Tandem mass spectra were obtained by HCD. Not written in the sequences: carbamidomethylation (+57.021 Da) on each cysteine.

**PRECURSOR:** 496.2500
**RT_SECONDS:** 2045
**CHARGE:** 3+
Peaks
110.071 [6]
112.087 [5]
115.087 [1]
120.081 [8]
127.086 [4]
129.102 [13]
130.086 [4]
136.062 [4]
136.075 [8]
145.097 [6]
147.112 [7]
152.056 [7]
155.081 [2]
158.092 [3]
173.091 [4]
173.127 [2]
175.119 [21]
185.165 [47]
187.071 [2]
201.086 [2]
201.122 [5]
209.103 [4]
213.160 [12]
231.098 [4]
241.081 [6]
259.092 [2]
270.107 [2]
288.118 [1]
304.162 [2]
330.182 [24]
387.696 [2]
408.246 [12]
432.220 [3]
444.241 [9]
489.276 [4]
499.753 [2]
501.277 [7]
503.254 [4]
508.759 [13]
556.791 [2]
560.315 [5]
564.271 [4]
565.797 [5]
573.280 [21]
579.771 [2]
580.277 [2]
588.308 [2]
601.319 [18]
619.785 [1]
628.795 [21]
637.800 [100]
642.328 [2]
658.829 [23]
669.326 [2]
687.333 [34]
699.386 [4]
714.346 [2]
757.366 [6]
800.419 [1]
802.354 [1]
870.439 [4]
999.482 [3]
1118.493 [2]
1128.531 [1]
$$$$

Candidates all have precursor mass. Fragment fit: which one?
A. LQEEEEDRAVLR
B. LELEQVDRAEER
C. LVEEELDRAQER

Selected: C, LVEEELDRAQER. The matched b and y ions number 2 for A, 3 for B and 12 for C.

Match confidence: 90%
Peak assignments: [(637.80, "y10²⁺"), (185.17, "a2"), (687.33, "y11²⁺"), (330.18, "y5²⁺"), (175.12, "y1"), (573.28, "y9²⁺"), (628.80, "y10-H2O²⁺"), (508.76, "y8²⁺"), (213.16, "b2"), (444.24, "y7²⁺"), (241.08, "int(EE-H2O)"), (112.09, "immonium R-NH3"), (503.25, "y4"), (231.10, "int(EE-CO)"), (870.44, "y7-NH3"), (564.27, "y9-H2O²⁺"), (158.09, "y1-NH3"), (999.48, "y8-NH3"), (432.22, "y3"), (642.33, "y5-NH3"), (259.09, "int(EE)"), (499.75, "y8-H2O²⁺"), (304.16, "y2"), (387.70, "y6²⁺"), (1128.53, "y9-NH3")]